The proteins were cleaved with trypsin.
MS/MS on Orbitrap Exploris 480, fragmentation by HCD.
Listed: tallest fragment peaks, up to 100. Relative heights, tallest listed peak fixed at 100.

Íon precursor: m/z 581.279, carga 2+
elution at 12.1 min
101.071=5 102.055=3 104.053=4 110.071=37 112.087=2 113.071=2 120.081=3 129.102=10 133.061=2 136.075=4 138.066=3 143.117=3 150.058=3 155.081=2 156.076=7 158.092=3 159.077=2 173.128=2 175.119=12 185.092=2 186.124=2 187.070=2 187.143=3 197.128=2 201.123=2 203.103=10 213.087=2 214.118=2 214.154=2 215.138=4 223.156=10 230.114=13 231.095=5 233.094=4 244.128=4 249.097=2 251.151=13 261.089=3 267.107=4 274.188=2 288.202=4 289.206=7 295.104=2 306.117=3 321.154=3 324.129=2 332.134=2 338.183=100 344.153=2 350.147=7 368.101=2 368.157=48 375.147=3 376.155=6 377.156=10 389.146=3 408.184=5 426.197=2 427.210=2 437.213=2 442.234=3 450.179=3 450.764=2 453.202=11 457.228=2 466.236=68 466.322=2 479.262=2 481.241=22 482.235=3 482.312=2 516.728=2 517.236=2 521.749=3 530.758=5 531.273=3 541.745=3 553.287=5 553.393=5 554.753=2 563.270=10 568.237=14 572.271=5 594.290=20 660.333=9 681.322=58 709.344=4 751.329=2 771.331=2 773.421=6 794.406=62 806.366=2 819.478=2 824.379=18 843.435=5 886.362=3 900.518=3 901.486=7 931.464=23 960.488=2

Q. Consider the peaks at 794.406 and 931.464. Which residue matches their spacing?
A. A difference of 137.058 is observed; it matches histidine (H), residue mass 137.059.

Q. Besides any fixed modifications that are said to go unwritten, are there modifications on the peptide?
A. No, there is none to report.

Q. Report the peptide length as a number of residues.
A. It contains 9 residues.

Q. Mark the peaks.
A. y1 +R (175.119), y2 +Y (338.183), y4 +DD (568.237), y5 +I (681.322), y6 +L (794.406), y7 +H (931.464), y7++ (466.236), y8++ +E (530.758), b2 +TE (231.095), b3 +H (368.157), b4 +L (481.241), b7 +IDD (824.379), y1-NH3 (158.092), y2-NH3 (321.154), y7-H2O++ (457.228), y8-H2O++ (521.749), b2-H2O (213.087), b3-H2O (350.147), b7-H2O (806.366), a2 (203.103), precursor-H2O++ (572.271), int. HL-CO (223.156), int. EH-H2O (249.097), int. HL (251.151), int. EH (267.107), int. HLID (479.262), E immonium (102.055), H immonium (110.071), R-NH3 immonium (112.087), Y immonium (136.075)

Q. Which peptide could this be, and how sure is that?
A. TEHLIDDYR
Certainty: 0.99